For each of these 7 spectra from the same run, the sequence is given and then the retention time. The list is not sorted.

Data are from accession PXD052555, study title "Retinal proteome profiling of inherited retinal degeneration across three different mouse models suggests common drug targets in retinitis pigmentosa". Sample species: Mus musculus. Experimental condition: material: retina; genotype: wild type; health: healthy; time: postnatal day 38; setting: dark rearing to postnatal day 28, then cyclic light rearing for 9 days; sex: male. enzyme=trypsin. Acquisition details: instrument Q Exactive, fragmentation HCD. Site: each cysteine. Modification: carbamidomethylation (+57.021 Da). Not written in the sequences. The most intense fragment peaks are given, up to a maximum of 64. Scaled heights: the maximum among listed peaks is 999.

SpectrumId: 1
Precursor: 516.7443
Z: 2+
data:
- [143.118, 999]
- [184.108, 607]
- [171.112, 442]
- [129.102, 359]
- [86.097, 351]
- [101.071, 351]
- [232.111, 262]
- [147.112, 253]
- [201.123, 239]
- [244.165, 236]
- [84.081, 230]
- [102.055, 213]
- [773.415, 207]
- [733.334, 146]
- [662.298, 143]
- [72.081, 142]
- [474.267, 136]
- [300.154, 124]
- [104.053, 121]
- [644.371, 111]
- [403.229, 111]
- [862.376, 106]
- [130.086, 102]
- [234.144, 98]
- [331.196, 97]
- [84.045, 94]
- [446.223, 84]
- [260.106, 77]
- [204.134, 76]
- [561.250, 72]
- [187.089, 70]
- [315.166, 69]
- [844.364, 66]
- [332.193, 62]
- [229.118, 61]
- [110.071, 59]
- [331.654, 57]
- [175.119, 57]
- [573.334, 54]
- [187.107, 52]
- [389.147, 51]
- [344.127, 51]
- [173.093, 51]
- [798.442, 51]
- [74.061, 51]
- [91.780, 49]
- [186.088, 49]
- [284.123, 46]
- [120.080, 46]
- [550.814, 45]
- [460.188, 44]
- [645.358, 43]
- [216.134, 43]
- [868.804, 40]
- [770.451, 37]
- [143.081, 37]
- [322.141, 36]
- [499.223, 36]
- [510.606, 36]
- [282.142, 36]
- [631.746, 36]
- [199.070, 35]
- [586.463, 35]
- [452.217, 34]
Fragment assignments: {"y1 +K": 147.112, "y2 +P": 244.165, "y3 +S": 331.196, "y4 +D": 446.223, "y5 +D": 561.250, "y6 +T": 662.298, "y6++": 331.654, "y7 +A": 733.334, "y8 +E": 862.376, "b2 +GL": 171.112, "b3 +E": 300.154, "y1-H2O": 129.102, "y1-NH3": 130.086, "y8-H2O": 844.364, "b3-H2O": 282.142, "a2": 143.118, "internal AT": 173.093, "imm. T": 74.061, "imm. E-H2O": 84.045, "imm. K-NH3": 84.081, "imm. L/I": 86.097, "imm. E": 102.055}
Peptide: GLEATDDSPK
Reliability: 99%
Other possibilities: nothing close
Elution time: 21.4 minutes

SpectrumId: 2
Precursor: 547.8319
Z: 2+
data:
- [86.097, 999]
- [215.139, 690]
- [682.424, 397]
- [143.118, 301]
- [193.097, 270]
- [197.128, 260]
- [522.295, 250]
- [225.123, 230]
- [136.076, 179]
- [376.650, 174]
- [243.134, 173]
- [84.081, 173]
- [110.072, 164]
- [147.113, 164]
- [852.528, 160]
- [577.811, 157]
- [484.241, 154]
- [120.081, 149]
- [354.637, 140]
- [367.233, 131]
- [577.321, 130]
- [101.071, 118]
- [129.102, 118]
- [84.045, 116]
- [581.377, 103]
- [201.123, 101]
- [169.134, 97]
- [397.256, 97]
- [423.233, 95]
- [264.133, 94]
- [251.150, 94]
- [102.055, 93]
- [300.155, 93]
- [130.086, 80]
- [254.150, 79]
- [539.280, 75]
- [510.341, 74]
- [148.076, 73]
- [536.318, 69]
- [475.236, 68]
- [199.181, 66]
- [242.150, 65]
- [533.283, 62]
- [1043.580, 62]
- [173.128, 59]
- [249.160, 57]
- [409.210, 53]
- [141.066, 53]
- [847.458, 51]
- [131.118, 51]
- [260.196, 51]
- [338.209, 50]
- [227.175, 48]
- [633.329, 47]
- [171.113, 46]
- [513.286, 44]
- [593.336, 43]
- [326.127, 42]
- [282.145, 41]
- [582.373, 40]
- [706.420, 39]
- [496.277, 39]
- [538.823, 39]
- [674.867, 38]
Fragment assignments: {"y1 +K": 147.113, "y2 +I": 260.196, "y3 +H": 397.256, "y4 +L": 510.341, "y5 +A": 581.377, "y6 +T": 682.424, "y8 +GI": 852.528, "b2 +EL": 243.134, "b3 +G": 300.155, "y1-H2O": 129.102, "y1-NH3": 130.086, "b2-H2O": 225.123, "b3-H2O": 282.145, "b5-H2O": 496.277, "a1": 102.055, "a2": 215.139, "precursor-H2O++": 538.823, "internal LG-CO": 143.118, "internal LG": 171.113, "internal LH": 251.150, "internal TALH": 423.233, "imm. E-H2O": 84.045, "imm. K-NH3": 84.081, "imm. L/I": 86.097, "imm. H": 110.072}
Peptide: ELGITALHIK
Reliability: 99%
Other possibilities: nothing close
Elution time: 77.3 minutes

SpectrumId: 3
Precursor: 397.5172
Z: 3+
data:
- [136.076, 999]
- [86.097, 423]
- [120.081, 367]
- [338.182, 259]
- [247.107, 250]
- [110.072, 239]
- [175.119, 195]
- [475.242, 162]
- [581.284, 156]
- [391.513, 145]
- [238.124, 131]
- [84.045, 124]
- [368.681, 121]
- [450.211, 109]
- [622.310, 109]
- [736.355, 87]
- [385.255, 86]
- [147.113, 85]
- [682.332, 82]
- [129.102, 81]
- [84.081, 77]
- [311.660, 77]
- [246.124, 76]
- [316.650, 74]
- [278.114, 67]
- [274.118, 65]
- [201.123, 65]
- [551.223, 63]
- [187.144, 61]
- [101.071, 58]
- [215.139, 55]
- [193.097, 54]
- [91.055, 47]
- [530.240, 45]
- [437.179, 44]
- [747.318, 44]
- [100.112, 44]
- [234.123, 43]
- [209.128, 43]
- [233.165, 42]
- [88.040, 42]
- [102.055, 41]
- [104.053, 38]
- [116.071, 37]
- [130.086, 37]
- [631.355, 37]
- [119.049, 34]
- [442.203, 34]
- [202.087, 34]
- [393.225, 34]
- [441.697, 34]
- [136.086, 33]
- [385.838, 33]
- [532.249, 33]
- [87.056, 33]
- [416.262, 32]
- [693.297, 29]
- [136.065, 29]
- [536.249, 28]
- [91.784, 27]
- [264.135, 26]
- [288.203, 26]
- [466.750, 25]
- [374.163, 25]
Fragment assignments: {"y1 +R": 175.119, "y2 +Y": 338.182, "y3 +H": 475.242, "y3++": 238.124, "y4 +F": 622.310, "y4++": 311.660, "y5 +N": 736.355, "y5++": 368.681, "y5+++": 246.124, "y6++ +Y": 450.211, "y6-NH3++": 441.697, "b2-H2O": 274.118, "b3-H2O": 437.179, "b4-H2O": 551.223, "a1": 101.071, "a2": 264.135, "precursor-H2O+++": 391.513, "internal YN": 278.114, "imm. Q-NH3": 84.045, "imm. N": 87.056, "imm. H": 110.072, "imm. F": 120.081, "imm. Y": 136.076}
Peptide: QYYNFHYR
Reliability: 99%
Other possibilities: nothing close
Elution time: 54.7 minutes

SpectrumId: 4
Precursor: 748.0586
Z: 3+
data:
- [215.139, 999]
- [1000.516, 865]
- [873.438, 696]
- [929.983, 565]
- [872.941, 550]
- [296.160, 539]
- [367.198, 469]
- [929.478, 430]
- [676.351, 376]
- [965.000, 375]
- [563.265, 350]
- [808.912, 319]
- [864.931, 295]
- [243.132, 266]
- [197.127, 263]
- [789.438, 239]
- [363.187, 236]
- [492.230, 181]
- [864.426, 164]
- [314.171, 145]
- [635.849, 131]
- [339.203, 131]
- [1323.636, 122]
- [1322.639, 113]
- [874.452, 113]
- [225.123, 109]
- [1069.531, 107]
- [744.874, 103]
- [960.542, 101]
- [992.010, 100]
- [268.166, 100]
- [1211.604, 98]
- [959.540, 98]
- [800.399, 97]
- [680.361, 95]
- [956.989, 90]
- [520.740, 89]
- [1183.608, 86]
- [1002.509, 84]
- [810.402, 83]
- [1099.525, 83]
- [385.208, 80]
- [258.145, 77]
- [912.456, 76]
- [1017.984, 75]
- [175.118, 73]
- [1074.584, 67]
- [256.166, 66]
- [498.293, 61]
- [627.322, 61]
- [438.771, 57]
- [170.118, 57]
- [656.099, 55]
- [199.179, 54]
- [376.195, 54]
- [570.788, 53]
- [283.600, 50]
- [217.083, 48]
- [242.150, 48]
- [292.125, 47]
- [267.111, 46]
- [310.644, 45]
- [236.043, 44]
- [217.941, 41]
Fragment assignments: {"y3 +SEK": 363.187, "y4 +E": 492.230, "y5 +A": 563.265, "y6 +L": 676.351, "y7 +L": 789.438, "y9 +GL": 959.540, "y12++ +RDE": 680.361, "y13++ +E": 744.874, "y14++ +Q": 808.912, "y15++ +Q": 872.941, "y16++ +L": 929.478, "y17++ +A": 965.000, "y18++ +A": 1000.516, "b2 +EI": 243.132, "b3 +A": 314.171, "b4 +A": 385.208, "b5 +L": 498.293, "y2-H2O": 258.145, "y14-NH3++": 800.399, "y15-NH3++": 864.426, "y18-NH3++": 992.010, "b2-H2O": 225.123, "b3-H2O": 296.160, "b4-H2O": 367.198, "b12-H2O": 1322.639, "b12-NH3": 1323.636, "a2": 215.139, "internal ES": 217.083, "internal LQ": 242.150, "internal IAA": 256.166, "y15-NH3++ isotope": 864.931, "y15++ isotope": 873.438, "y16++ isotope": 929.983, "y9 isotope": 960.542}
Peptide: EIAALQQERDEGLLLAESEK
Reliability: 99%
Other possibilities: nothing close
Elution time: 94.2 minutes

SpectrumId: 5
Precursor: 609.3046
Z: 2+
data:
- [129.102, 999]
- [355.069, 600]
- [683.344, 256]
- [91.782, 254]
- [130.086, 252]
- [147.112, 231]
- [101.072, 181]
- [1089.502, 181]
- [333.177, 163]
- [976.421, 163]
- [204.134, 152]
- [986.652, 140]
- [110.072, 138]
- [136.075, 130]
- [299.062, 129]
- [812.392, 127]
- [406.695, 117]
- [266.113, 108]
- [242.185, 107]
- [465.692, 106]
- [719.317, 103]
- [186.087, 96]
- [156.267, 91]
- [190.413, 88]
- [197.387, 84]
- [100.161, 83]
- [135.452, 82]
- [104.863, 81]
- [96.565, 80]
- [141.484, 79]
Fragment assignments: {"y1 +K": 147.112, "y3 +GE": 333.177, "y6 +EQE": 719.317, "y8 +EQ": 976.421, "y9 +L": 1089.502, "b2 +KL": 242.185, "y1-H2O": 129.102, "y1-NH3": 130.086, "imm. Q": 101.072}
Peptide: KLEQEQEGEK
Reliability: 99%
Other possibilities: nothing close
Elution time: 8.7 minutes

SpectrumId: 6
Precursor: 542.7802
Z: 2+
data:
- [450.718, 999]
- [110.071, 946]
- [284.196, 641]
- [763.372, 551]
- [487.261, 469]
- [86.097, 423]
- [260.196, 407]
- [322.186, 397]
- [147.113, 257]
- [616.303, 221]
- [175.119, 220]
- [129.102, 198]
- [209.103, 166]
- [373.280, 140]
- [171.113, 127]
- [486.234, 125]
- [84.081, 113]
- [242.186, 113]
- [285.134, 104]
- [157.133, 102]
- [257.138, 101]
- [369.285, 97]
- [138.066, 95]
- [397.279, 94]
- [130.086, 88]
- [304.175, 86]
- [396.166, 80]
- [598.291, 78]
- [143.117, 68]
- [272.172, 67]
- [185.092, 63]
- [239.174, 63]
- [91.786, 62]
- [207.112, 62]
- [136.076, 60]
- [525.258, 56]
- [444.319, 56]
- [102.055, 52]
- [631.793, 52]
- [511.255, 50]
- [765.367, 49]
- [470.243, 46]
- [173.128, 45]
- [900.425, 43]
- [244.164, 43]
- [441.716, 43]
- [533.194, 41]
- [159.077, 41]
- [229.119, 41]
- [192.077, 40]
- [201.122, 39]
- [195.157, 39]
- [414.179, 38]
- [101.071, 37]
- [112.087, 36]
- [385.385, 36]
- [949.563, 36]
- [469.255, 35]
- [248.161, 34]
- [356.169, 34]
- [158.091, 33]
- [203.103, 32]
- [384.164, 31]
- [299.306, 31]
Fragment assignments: {"y1 +R": 175.119, "y4 +PSQ": 487.261, "y5 +E": 616.303, "y6 +F": 763.372, "y7 +H": 900.425, "y7++": 450.718, "y8++ +A": 486.234, "b3 +LAH": 322.186, "b4 +F": 469.255, "b5 +E": 598.291, "y1-NH3": 158.091, "y7-H2O++": 441.716, "b3-H2O": 304.175, "a2": 157.133, "internal PS": 185.092, "internal AH": 209.103, "internal HF-CO": 257.138, "internal HF": 285.134, "internal AHF": 356.169, "internal HFE-H2O": 396.166, "internal HFE": 414.179, "imm. L/I": 86.097, "imm. Q": 101.071, "imm. E": 102.055, "imm. H": 110.071, "imm. R-NH3": 112.087}
Peptide: LAHFEPSQR
Reliability: 99%
Other possibilities: nothing close
Elution time: 29.1 minutes

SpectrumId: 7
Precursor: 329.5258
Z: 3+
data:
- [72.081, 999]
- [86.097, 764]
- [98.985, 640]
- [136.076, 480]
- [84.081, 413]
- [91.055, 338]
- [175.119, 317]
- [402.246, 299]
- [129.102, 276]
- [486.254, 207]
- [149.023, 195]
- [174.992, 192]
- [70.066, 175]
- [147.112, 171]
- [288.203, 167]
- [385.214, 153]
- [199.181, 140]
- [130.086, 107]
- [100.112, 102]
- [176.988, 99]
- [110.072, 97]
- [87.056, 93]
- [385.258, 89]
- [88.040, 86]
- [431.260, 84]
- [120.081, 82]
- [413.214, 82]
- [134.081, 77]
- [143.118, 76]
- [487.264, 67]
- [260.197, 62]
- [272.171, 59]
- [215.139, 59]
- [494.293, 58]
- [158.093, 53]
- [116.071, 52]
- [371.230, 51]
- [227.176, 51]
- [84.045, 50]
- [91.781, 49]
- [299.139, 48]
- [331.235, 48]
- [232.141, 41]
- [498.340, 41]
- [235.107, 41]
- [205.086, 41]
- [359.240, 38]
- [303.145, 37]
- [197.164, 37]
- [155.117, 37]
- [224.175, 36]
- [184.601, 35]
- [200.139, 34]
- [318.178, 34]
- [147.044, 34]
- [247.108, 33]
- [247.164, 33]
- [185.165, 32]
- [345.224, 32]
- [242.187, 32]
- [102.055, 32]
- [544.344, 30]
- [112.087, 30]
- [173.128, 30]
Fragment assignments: {"y1 +R": 175.119, "y2 +I": 288.203, "y3 +N": 402.246, "b2 +KL": 242.187, "b3 +E": 371.230, "b4 +D": 486.254, "y1-NH3": 158.093, "y3-NH3": 385.214, "b2-H2O": 224.175, "imm. V": 72.081, "imm. E-H2O": 84.045, "imm. K-NH3": 84.081, "imm. L/I": 86.097, "imm. N": 87.056, "imm. D": 88.040, "imm. E": 102.055, "imm. R-NH3": 112.087}
Peptide: KLEDVNIR
Reliability: 99%
Other possibilities: nothing close
Elution time: 35.5 minutes